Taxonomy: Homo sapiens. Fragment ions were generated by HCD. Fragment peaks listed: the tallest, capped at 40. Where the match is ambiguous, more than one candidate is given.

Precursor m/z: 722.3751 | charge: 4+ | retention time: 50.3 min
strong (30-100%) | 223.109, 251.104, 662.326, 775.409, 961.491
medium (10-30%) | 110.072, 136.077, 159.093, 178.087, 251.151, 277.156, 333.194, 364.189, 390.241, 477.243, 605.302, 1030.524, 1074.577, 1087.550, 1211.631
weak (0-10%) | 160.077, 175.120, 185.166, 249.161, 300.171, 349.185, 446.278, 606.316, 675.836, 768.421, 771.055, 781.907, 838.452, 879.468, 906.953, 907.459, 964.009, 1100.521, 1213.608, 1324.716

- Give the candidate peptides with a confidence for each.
  SYLVLHNGPEEVSHLHLWIGQQSSR
Assignment confidence: firm, 99%
Next best: none in contention

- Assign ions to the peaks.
  223.109 [a2]; 662.326 [y6]; 775.409 [y7]; 251.104 [b2]; 961.491 [y8]; 136.077 [imm. Y]; 110.072 [imm. H]; 1074.577 [y9]; 251.151 [int. LH]; 159.093 [imm. W]; 364.189 [b3]; 1211.631 [y10]; 277.156 [int. YL]; 1030.524 [y18 2+]; 1087.550 [y19 2+]; 477.243 [y4]; 605.302 [y5]; 907.459 [b16 2+ isotope]; 349.185 [y3]; 771.055 [y20 3+]; 906.953 [b16 2+]; 606.316 [y10 2+]; 175.120 [y1]; 300.171 [int. LW]; 1324.716 [y11]; 879.468 [y23 3+]; 249.161 [int. YL-CO]

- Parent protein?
  Macrophage-capping protein (CAPG, P40121), residues 47 to 71.